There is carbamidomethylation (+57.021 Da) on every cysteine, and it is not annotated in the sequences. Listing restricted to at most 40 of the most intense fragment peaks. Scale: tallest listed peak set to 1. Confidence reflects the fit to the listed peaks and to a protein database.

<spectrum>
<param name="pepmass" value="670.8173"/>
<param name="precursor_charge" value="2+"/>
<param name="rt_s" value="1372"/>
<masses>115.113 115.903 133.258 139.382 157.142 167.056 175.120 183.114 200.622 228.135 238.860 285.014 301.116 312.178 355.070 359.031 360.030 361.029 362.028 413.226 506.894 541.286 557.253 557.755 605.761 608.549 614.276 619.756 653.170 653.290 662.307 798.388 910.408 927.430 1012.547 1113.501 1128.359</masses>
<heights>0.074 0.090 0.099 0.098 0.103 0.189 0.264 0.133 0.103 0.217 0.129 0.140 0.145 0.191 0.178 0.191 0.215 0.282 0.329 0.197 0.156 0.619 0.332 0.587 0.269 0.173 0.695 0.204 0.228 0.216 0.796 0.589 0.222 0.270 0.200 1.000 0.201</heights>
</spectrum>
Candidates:
#1 INGEEQEQTHR | confident, 99%
PTMs: none; Formula: C53H85N19O22; Calculated monoisotopic mass: 1339.6117 Da; Precursor error: +6.3 ppm; Intensity explained: 59%; Backbone bonds with an ion: 8 of 10; Protein: C-Jun-amino-terminal kinase-interacting protein 1 (MAPK8IP1, Q9UQF2); Location: 484-494
Fragment ions: 175.120 -> y1, 228.135 -> b2, 301.116 -> int NGE, 312.178 -> y2, 413.226 -> y3, 541.286 -> y4, 557.253 -> y9 2+, 605.761 -> y10-NH3 2+, 614.276 -> y10 2+, 653.290 -> b6-H2O, 662.307 -> p-NH3 2+, 798.388 -> y6, 910.408 -> y7-NH3, 927.430 -> y7, 1113.501 -> y9

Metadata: The sample under study is from Homo sapiens. The spectra were recorded with HCD fragmentation.